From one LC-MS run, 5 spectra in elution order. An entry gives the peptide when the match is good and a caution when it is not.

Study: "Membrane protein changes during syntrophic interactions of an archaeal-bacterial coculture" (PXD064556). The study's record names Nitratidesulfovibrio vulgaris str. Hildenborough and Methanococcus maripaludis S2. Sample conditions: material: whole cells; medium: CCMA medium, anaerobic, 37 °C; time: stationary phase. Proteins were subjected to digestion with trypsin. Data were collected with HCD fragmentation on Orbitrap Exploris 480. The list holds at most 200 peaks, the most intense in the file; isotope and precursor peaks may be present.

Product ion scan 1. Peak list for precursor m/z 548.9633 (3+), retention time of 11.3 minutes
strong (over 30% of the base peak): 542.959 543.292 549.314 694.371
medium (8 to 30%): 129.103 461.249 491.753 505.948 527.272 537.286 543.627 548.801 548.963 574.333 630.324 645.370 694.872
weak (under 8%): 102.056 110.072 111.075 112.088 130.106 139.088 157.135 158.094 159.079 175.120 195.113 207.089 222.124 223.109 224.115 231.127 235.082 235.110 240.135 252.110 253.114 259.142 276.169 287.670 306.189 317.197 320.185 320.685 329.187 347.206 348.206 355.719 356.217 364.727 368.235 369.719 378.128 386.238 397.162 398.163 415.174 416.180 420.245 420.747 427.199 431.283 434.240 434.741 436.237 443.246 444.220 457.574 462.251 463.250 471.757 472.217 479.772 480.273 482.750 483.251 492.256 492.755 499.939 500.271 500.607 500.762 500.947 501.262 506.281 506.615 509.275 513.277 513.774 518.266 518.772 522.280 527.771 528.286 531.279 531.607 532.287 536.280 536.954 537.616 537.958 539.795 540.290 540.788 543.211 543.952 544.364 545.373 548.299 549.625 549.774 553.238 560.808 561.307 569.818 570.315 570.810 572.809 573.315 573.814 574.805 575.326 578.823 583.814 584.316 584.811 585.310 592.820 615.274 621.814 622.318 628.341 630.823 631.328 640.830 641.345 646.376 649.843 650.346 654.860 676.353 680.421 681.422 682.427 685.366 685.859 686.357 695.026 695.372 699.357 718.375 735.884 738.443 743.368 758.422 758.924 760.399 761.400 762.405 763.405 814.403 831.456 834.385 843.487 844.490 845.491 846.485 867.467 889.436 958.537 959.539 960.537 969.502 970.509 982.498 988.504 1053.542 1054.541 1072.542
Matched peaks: 102.06 a1+; 112.09 imm(R-NH3); 158.09 y1-NH3+; 175.12 y1+; 222.12 y4-H2O++; 231.13 y4++; 240.14 b2-H2O+; 259.14 y2-NH3+; 276.17 y2+; 287.67 y5++; 320.19 b5-H2O++; 320.69 b5-H2O++ M+1; 329.19 b5++; 347.21 y3+; 348.21 y3+ M+1; 368.24 b3-H2O+; 369.72 b6-H2O++; 386.24 b3+; 434.24 b7-H2O++; 434.74 b7-H2O++ M+1; 443.25 b7++; 444.22 y4-NH3+; 461.25 y4+; 462.25 y4+ M+1; 463.25 y12+++; 491.75 b8-H2O++; 492.26 b8-H2O++ M+1; 492.76 b8-H2O++ M+2; 500.76 b8++; 501.26 b8++ M+1; 505.95 y13+++; 506.28 y13+++ M+1; 506.62 y13+++ M+2; 527.27 b9-H2O++; 527.77 b9-H2O++ M+1; 536.28 b9++; 542.96 precursor-H2O+++; 543.29 precursor-H2O+++ M+1; 543.63 precursor-H2O+++ M+2; 548.96 precursor+++; 572.81 y10++; 573.32 y10++ M+1; 573.81 y10++ M+2; 574.33 y5+; 583.81 b10-H2O++; 584.32 b10-H2O++ M+1; 592.82 b10++; 621.81 y11-NH3++; 622.32 y11-NH3++ M+1; 628.34 y6-NH3+; 630.32 y11++; 630.82 y11++ M+1; 631.33 y11++ M+2; 640.83 b11-H2O++; 645.37 y6+; 646.38 y6+ M+1; 649.84 b11++; 650.35 b11++ M+1; 676.35 b12-H2O++; 685.37 b12++; 685.86 y12-NH3++; 686.36 y12-NH3++ M+1; 694.37 y12++; 694.87 y12++ M+1; 695.37 y12++ M+2; 735.88 b13++; 743.37 y7-NH3+; 758.42 y13++; 758.92 y13++ M+1; 760.40 y7+; 761.40 y7+ M+1; 762.41 y7+ M+2; 867.47 b7-H2O+; 889.44 y8+; 970.51 y9-H2O+; 982.50 b8-H2O+; 988.50 y9+; 1053.54 b9-H2O+; 1054.54 b9-H2O+ M+1
Putative peptide: EKKDRVEDALNATR
Match confidence: firm, 99%
Mods: none
Chemical formula: C67H117N23O25
Intensity explained: 69%
Order taken from the database: none

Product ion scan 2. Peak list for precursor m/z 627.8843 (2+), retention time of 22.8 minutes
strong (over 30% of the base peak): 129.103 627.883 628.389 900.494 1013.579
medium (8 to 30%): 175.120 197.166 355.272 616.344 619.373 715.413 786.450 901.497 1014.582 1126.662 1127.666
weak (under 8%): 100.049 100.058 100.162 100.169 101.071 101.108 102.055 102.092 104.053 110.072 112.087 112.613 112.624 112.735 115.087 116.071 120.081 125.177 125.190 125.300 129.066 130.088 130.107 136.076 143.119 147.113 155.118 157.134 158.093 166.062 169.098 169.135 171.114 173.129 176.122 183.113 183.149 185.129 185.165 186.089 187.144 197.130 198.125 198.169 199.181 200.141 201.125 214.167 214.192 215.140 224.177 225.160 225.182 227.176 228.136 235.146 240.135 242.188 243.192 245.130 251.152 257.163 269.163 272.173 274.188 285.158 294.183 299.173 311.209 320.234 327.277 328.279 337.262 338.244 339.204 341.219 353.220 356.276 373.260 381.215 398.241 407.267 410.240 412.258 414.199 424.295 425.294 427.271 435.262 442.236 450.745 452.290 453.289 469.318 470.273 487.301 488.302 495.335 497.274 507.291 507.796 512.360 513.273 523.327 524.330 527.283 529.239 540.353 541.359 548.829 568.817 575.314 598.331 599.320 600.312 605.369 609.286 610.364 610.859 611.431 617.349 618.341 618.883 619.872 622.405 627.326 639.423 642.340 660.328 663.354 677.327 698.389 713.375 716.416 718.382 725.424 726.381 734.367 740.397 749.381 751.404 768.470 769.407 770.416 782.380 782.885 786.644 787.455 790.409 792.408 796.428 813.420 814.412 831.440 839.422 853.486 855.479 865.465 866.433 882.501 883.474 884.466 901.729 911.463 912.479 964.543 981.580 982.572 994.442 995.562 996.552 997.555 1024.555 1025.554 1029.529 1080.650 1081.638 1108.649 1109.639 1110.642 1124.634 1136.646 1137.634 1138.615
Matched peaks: 101.11 a1+; 102.06 imm(E); 112.09 imm(R-NH3); 143.12 internal-AV-CO; 158.09 y1-NH3+; 171.11 internal-AV; 175.12 y1+; 176.12 y1+ M+1; 186.09 internal-NA; 199.18 internal-LI-CO; 200.14 internal-IN-CO; 214.19 a2+; 224.18 b2-H2O+; 225.16 b2-NH3+; 225.18 b2-H2O+ M+1; 227.18 internal-LI; 228.14 internal-IN; 242.19 b2+; 243.19 b2+ M+1; 257.16 y2-NH3+; 274.19 y2+; 285.16 internal-NAV; 299.17 internal-INA; 311.21 b6-H2O++; 327.28 a3+; 328.28 a3+ M+1; 337.26 b3-H2O+; 338.24 b3-NH3+; 341.22 internal-LIN; 355.27 b3+; 356.28 b3+ M+1; 373.26 y3+; 398.24 internal-INAV; 412.26 internal-LINA; 414.20 internal-NAVE; 442.24 y8-NH3++; 452.29 b4-NH3+; 453.29 b4-NH3+ M+1; 469.32 b4+; 470.27 y4-NH3+; 487.30 y4+; 488.30 y4+ M+1; 507.29 y9++; 507.80 y9++ M+1; 512.36 a5+; 523.33 b5-NH3+; 524.33 b5-NH3+ M+1; 540.35 b5+; 541.36 b5+ M+1; 598.33 y5-H2O+; 599.32 y5-NH3+; 611.43 a6+; 616.34 y5+; 617.35 y5+ M+1; 618.88 precursor-H2O++; 619.37 precursor-NH3++; 619.87 precursor-NH3++ M+1; 627.88 precursor++; 628.39 precursor++ M+1; 639.42 b6+; 698.39 y6-NH3+; 715.41 y6+; 716.42 y6+ M+1; 768.47 b7+; 786.45 y7+; 787.46 y7+ M+1; 882.50 b8+; 883.47 y8-NH3+; 900.49 y8+; 901.50 y8+ M+1; 964.54 b9-NH3+; 981.58 b9+; 995.56 y9-H2O+; 996.55 y9-NH3+; 997.56 y9-NH3+ M+1; 1013.58 y9+; 1014.58 y9+ M+1; 1080.65 b10+; 1108.65 y10-H2O+; 1109.64 y10-NH3+; 1110.64 y10-NH3+ M+1; 1126.66 y10+; 1127.67 y10+ M+1
Putative peptide: KLINAVENVVR
Match confidence: firm, 99%
Mods: none
Chemical formula: C55H99N17O16
Intensity explained: 79%
Order taken from the database: none

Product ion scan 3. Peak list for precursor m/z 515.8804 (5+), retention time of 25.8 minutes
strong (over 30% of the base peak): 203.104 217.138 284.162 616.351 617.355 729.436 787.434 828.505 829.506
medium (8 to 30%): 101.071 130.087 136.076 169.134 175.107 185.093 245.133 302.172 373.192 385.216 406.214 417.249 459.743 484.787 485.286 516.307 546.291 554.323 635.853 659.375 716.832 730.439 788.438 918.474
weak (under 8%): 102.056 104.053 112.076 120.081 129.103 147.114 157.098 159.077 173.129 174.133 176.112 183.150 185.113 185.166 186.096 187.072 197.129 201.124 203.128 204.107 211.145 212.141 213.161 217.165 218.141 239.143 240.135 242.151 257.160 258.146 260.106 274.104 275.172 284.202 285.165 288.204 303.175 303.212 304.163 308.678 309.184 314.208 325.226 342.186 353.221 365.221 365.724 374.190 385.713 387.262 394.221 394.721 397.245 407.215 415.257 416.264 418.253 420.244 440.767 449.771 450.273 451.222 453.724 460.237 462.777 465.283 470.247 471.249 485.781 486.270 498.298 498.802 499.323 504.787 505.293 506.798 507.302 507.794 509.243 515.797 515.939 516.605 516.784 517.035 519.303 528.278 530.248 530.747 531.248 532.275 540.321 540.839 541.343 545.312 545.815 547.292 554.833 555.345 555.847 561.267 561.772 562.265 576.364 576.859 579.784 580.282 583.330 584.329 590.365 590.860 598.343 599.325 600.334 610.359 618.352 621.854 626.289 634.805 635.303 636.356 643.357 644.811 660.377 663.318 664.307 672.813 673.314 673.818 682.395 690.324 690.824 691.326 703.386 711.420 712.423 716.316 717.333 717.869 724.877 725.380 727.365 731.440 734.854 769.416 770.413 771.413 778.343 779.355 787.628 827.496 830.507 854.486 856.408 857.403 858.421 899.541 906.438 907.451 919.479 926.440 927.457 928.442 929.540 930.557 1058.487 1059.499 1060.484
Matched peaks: 101.07 imm(Q); 102.06 imm(E); 104.05 imm(M); 120.08 imm(F); 185.11 b4-NH3++; 288.20 y2+; 417.25 y3+; 418.25 y3+ M+1; 440.77 b9-H2O++; 449.77 b9++; 450.27 b9++ M+1; 453.72 y7++; 498.30 b10++; 498.80 b10++ M+1; 499.32 b5+; 509.24 y8-NH3++; 532.28 y4+; 554.83 b11++; 561.27 y9++; 561.77 y9++ M+1; 590.37 b12++; 626.29 y10-NH3++; 634.81 y10++; 635.30 y10++ M+1; 663.32 y5+; 690.32 y11-NH3++; 690.82 y11-NH3++ M+1; 691.33 y11-NH3++ M+2; 778.34 y6+; 827.50 b8+; 906.44 y7+
Putative peptide: KSIGLAEKAPIAQFSQKDMDELR
Match confidence: tentative, 45%
Alternative assignments: KSIGLAEKAPIAQFSQKDMDEIR (tentative, 45%)
These differ only by I and L, which have the same mass.

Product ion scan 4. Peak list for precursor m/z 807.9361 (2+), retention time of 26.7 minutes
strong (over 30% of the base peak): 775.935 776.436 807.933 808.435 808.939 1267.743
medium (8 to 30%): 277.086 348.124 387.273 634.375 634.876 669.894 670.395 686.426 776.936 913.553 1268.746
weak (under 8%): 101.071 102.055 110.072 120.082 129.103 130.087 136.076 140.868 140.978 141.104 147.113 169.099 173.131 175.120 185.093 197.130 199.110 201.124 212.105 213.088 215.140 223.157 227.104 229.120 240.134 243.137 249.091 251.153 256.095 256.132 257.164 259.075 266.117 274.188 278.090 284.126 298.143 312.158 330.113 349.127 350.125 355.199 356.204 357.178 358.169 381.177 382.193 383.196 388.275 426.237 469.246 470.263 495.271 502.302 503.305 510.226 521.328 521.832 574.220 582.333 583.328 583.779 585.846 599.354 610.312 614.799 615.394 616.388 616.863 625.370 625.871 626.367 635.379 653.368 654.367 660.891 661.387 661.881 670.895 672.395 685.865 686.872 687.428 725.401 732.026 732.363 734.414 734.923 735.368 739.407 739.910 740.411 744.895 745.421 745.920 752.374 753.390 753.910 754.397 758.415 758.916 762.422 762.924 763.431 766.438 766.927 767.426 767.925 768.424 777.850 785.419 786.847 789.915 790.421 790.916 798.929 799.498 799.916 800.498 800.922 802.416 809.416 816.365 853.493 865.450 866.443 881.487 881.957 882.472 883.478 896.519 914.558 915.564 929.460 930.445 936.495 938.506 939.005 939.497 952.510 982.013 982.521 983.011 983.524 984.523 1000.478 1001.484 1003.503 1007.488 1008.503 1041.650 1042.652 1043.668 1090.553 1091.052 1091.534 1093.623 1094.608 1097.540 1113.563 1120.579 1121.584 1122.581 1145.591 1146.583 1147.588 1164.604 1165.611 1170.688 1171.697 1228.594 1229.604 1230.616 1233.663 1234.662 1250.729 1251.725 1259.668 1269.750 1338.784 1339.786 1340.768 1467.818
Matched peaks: 102.06 imm(E); 141.10 internal-AP-CO; 169.10 internal-AP; 175.12 y1+; 199.11 internal-PE-CO; 201.12 internal-LD-CO; 213.09 b2-CH4SO+; 227.10 internal-PE; 229.12 internal-LD; 249.09 a2+; 257.16 y2-NH3+; 259.08 b2-H2O+; 274.19 y2+; 277.09 b2+; 278.09 b2+ M+1; 284.13 b3-CH4SO+; 298.14 internal-EAP; 330.11 b3-H2O+; 348.12 b3+; 349.13 b3+ M+1; 355.20 internal-PEK; 356.20 internal-PEK M+1; 381.18 b4-CH4SO+; 387.27 y3+; 388.28 y3+ M+1; 426.24 internal-APEK; 469.25 internal-PEKN; 502.30 y4+; 503.31 y4+ M+1; 510.23 b5-CH4SO+; 521.33 y9++; 521.83 y9++ M+1; 574.22 b5+; 585.85 y10++; 614.80 b11++; 625.37 y11-H2O++; 634.38 y11++; 634.88 y11++ M+1; 635.38 y11++ M+2; 653.37 internal-PEKNLA; 654.37 internal-PEKNLA M+1; 660.89 y12-H2O++; 661.39 y12-NH3++; 669.89 y12++; 670.40 y12++ M+1; 670.90 y12++ M+2; 686.43 y6+; 687.43 y6+ M+1; 725.40 y13-H2O++; 734.41 y13++; 775.94 precursor-CH4SO++; 776.44 precursor-CH4SO++ M+1; 776.94 precursor-CH4SO++ M+2; 798.93 precursor-H2O++; 799.50 y7+; 800.50 y7+ M+1; 807.93 precursor++; 808.44 precursor++ M+1; 808.94 precursor++ M+2; 816.37 b7+; 865.45 b8-CH4SO+; 896.52 y8-NH3+; 913.55 y8+; 914.56 y8+ M+1; 915.56 y8+ M+2; 1000.48 b9+; 1001.48 b9+ M+1; 1041.65 y9+; 1042.65 y9+ M+1; 1113.56 b10+; 1170.69 y10+; 1171.70 y10+ M+1; 1228.59 b11+; 1229.60 b11+ M+1; 1230.62 b11+ M+2; 1250.73 y11-NH3+; 1251.73 y11-NH3+ M+1; 1267.74 y11+; 1268.75 y11+ M+1; 1269.75 y11+ M+2; 1338.78 y12+; 1339.79 y12+ M+1; 1467.82 y13+
Putative peptide: M[+15.9949]EAPEKNLALDLVR
Match confidence: firm, 99%
Mods: oxidation on M1
Chemical formula: C69H119N19O23S
Intensity explained: 80%
Order taken from the database: none

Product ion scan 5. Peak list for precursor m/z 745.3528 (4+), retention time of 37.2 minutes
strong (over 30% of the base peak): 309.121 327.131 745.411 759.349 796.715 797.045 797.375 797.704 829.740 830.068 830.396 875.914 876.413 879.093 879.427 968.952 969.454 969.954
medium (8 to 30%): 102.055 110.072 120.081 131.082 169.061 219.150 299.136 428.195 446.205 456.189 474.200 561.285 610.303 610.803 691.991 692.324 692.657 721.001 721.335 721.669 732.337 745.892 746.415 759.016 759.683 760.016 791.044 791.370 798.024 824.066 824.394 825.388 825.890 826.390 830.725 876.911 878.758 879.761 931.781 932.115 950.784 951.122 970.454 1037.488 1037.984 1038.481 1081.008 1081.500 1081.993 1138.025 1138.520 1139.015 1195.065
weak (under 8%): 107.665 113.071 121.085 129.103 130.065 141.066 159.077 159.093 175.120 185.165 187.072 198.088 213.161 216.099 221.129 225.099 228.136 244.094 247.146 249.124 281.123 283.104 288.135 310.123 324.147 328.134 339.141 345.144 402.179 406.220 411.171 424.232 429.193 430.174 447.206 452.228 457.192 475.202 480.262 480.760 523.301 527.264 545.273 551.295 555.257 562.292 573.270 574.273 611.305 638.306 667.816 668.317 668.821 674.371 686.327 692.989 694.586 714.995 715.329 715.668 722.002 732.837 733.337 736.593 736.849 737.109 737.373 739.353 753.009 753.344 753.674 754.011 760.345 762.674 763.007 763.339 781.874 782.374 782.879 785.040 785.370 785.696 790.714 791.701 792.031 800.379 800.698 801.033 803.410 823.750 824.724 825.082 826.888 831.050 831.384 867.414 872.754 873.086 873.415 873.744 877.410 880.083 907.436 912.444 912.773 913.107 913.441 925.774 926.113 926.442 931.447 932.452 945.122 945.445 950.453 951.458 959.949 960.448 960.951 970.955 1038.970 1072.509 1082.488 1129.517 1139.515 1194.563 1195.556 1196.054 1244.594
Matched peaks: 102.06 a1+; 110.07 imm(H); 120.08 imm(F); 121.09 imm(F) M+1; 159.08 a2+; 159.09 imm(W); 169.06 b2-H2O+; 175.12 y1+; 185.17 internal-VL-CO; 187.07 b2+; 213.16 internal-VL; 216.10 a3+; 219.15 internal-FV-CO; 221.13 internal-TF-CO; 225.10 internal-SH; 228.14 internal-LN; 244.09 b3+; 247.15 internal-FV; 249.12 internal-TF; 288.14 internal-WT; 324.15 internal-HW; 327.13 b4-H2O+; 328.13 b4-H2O+ M+1; 339.14 internal-NSH; 345.14 b4+; 452.23 internal-LNSH; 474.20 b5-H2O+; 475.20 b5-H2O+ M+1; 480.26 y8++; 480.76 y8++ M+1; 561.29 y5+; 562.29 y5+ M+1; 573.27 b6-H2O+; 574.27 b6-H2O+ M+1; 610.30 y10++; 610.80 y10++ M+1; 611.31 y10++ M+2; 667.82 y11++; 668.32 y11++ M+1; 668.82 y11++ M+2; 674.37 y6+; 691.99 y17+++; 692.32 y17+++ M+1; 692.66 y17+++ M+2; 692.99 y17+++ M+3; 721.00 y18+++; 721.34 y18+++ M+1; 721.67 y18+++ M+2; 722.00 y18+++ M+3; 732.34 y12++; 732.84 y12++ M+1; 733.34 y12++ M+2; 759.02 y19+++; 759.35 y19+++ M+1; 759.68 y19+++ M+2; 760.02 y19+++ M+3; 781.87 y13++; 782.37 y13++ M+1; 782.88 y13++ M+2; 796.72 y20+++; 797.05 y20+++ M+1; 797.38 y20+++ M+2; 797.70 y20+++ M+3; 803.41 y7+; 825.39 y14++; 825.89 y14++ M+1; 826.39 y14++ M+2; 826.89 y14++ M+3; 829.74 y21+++; 830.07 y21+++ M+1; 830.40 y21+++ M+2; 830.73 y21+++ M+3; 875.91 y15++; 876.41 y15++ M+1; 876.91 y15++ M+2; 877.41 y15++ M+3; 878.76 y22+++; 879.09 y22+++ M+1; 879.43 y22+++ M+2; 879.76 y22+++ M+3; 912.44 y23+++; 912.77 y23+++ M+1; 913.11 y23+++ M+2; 913.44 y23+++ M+3; 931.45 y24+++; 931.78 y24+++ M+1; 932.12 y24+++ M+2; 932.45 y24+++ M+3; 950.45 y25+++; 950.78 y25+++ M+1; 951.12 y25+++ M+2; 951.46 y25+++ M+3; 959.95 y16-H2O++; 960.45 y16-H2O++ M+1; 960.95 y16-H2O++ M+2; 968.95 y16++; 969.45 y16++ M+1; 969.95 y16++ M+2; 970.45 y16++ M+3; 1037.49 y17++; 1037.98 y17++ M+1; 1038.48 y17++ M+2; 1081.01 y18++; 1081.50 y18++ M+1; 1081.99 y18++ M+2; 1082.49 y18++ M+3; 1129.52 y19-NH3++; 1138.03 y19++; 1138.52 y19++ M+1; 1139.02 y19++ M+2; 1139.52 y19++ M+3; 1194.56 y20++; 1195.07 y20++ M+1
Putative peptide: EGGTFVLNSHWTSVEDMERELPASMR
Match confidence: firm, 99%
Mods: none
Chemical formula: C127H196N36O43S2
Intensity explained: 78%
Order taken from the database: M17-E18, P22-M25